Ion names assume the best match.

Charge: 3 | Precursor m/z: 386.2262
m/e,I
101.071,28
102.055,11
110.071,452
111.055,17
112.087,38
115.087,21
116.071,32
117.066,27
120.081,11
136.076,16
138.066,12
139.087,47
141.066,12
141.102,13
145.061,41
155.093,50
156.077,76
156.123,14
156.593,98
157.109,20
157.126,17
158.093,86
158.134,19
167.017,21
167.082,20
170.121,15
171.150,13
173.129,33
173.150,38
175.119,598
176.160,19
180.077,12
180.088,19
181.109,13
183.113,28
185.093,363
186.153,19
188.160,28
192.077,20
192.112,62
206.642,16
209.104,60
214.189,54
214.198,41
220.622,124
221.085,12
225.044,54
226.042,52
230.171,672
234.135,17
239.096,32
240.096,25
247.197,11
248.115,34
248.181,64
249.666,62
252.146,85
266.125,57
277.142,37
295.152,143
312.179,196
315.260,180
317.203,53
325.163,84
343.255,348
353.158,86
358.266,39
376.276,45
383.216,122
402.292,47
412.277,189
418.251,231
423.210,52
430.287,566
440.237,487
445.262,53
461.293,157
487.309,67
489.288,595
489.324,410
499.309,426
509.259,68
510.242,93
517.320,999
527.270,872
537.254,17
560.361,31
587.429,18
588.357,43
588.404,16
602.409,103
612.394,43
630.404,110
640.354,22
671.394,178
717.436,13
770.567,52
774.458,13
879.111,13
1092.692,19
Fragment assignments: y1 = 175.119, y2 = 312.179, y2++ = 156.593, y3 = 383.216, y3++ = 192.112, y4 = 440.237, y4++ = 220.622, y5 = 527.270, y6 = 640.354, b1 = 343.255, b2 = 430.287, b3 = 517.320, b4 = 630.404, b5 = 717.436, b6 = 774.458, y1-H2O = 157.109, y1-NH3 = 158.093, y2-NH3 = 295.152, y4-NH3 = 423.210, y5-H2O = 509.259, y5-NH3 = 510.242, b2-H2O = 412.277, b3-H2O = 499.309, b4-H2O = 612.394, a1 = 315.260, a2 = 402.292, a3 = 489.324, a4 = 602.409, int(SG-CO) = 117.066, int(SG) = 145.061, int(AH-CO) = 181.109, int(AH) = 209.104, int(GAH) = 266.125, int(SGAH) = 353.158, imm H = 110.071, imm R-NH3 = 112.087, intact tag = 230.171
Assignment: [TMT6plex]-ISSLSGAHR - 0.99
Modifications: a TMT 6/10/11-plex tag on the N-terminus
Monoisotopic mass: 1155.6563 Da
Intensity explained: 70%
Bond coverage: 8 of 8
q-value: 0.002
Taxon: Homo sapiens
Order taken from the database: none

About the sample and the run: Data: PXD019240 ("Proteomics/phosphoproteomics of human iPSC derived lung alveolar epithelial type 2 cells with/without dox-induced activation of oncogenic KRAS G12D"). The sample was prepared from Homo sapiens. The sample: strain: iPSC line with NKX2-1 GFP and SFTPC tdTomato reporters; material: iPSC-derived alveolar epithelial type 2 cells; genotype: doxycycline-inducible KRAS G12D in AAVS1; extract: whole proteome; tmt mix: doxycycline vs vehicle. The peptides result from digestion with trypsin. Measured on Q Exactive HF-X. Multiply charged fragments may be listed at their singly charged m/z, since the data were charge-deconvoluted.